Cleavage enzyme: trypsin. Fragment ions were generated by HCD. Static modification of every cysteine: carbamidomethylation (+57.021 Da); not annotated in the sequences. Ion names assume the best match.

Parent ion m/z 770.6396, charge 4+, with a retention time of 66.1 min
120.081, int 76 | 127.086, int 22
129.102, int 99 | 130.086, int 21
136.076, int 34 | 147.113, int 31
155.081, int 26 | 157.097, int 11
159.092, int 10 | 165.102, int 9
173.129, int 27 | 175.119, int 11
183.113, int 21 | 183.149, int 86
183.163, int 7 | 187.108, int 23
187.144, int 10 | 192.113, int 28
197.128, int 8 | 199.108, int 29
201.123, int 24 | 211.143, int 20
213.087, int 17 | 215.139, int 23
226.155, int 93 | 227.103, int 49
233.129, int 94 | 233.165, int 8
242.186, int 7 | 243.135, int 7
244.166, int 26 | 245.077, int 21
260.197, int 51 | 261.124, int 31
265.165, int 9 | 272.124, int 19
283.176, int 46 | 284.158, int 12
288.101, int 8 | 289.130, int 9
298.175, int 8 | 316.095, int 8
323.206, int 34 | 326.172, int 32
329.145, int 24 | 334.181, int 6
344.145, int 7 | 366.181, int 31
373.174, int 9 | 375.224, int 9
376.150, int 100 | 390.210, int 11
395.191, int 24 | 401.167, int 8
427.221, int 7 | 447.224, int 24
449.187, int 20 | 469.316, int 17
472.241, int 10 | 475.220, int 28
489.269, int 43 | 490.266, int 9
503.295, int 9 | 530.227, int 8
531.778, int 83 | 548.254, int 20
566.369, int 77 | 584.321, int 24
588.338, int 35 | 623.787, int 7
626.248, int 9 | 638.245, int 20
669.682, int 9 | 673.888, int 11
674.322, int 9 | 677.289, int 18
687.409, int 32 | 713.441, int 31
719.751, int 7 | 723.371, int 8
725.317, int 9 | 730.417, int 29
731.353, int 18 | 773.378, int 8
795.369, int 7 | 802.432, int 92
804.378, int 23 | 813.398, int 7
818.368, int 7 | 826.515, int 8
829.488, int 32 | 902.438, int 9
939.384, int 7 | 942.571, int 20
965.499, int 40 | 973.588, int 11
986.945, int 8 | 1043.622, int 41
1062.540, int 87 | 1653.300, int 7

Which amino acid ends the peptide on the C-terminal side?
Lysine, symbol K.

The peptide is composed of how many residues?
Number of residues: 28.

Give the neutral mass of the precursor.
3078.529 Da. Working: subtract the proton mass 1.00728 from the m/z, then multiply by 4.

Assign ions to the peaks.
y_1 at 147.113 | y_2 at 260.197 | y_3 at 375.224 | y_4 at 489.269 | y_5 at 588.338 | y_6 at 687.409 | y_7 at 802.432 | y_8 at 965.499 | y_9 at 1062.540 | y_9++ at 531.778 | b_2 at 155.081 | b_3 at 283.176 | b_6 at 584.321 | b_7 at 731.353 | b_7++ at 366.181 | b_15++ at 804.378 | y_1-H2O at 129.102 | y_1-NH3 at 130.086 | y_2-H2O at 242.186 | y_4-NH3 at 472.241 | b_3-H2O at 265.165 | b_8-NH3 at 813.398 | b_12-H2O++ at 623.787 | b_15-H2O++ at 795.369 | a_2 at 127.086 | internal VTP at 298.175 | internal PKP at 323.206 | internal VND at 329.145 | internal PYD at 376.150 | internal PGFM[+15.9949] at 449.187 | internal PYDV at 475.220 | internal PGFM[+15.9949]V at 548.254 | immonium F at 120.081 | immonium Y at 136.076

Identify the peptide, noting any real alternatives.
GPKPGFM[+15.9949]VEGM[+15.9949]TLETVTPIPYDVVNDLK, near certain, 99%

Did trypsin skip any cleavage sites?
Missed cleavages: none.

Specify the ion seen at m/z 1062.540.
At m/z 1062.540 the ion is y_9, which denotes the last 9 residues (PYDVVNDLK), charge 1+.